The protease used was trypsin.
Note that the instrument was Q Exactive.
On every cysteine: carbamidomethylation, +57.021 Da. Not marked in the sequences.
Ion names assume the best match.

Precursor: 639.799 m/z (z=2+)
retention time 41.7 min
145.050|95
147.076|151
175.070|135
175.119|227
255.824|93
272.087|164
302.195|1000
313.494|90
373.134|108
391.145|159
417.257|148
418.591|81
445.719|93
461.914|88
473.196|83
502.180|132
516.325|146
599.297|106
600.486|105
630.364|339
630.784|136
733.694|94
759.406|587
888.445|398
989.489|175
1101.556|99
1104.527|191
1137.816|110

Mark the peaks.
- a2, 147.076
- b2, 175.070
- y1, 175.119
- b3-H2O, 272.087
- b4-H2O, 373.134
- b4, 391.145
- y2, 417.257
- b5-H2O, 502.180
- y3, 516.325
- y4, 630.364
- precursor-H2O++, 630.784
- y5, 759.406
- y6, 888.445
- y7, 989.489
- y8, 1104.527

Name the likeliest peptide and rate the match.
SSDTEENVK(gg)R
Confidence: 0.99
Next best: none close

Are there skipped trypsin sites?
None.